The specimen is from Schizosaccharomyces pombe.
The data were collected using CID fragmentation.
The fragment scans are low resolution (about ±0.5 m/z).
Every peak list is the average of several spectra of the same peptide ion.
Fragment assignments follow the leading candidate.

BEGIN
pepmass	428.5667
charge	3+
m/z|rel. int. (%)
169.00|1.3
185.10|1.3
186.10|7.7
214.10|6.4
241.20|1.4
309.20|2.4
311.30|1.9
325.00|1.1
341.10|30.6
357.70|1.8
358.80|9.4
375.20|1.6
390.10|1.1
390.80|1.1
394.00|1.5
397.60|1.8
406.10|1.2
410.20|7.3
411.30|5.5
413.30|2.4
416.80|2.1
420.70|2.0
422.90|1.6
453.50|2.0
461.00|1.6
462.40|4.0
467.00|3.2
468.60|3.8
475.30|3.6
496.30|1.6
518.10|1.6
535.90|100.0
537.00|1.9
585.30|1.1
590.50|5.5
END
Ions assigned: 341.10: y6²⁺, 462.40: y8²⁺, 535.90: y9²⁺, 214.10: b2, 186.10: a2
Sequences that fit: {"NVFENALAHLR": "99%"}
Molecular formula: C57H90N18O16; Theoretical neutral mass: 1282.6782 Da; Explained intensity: 66%; Species: Schizosaccharomyces pombe; Order not shown by the fragments: N1-V2, E4-N5, A6-R11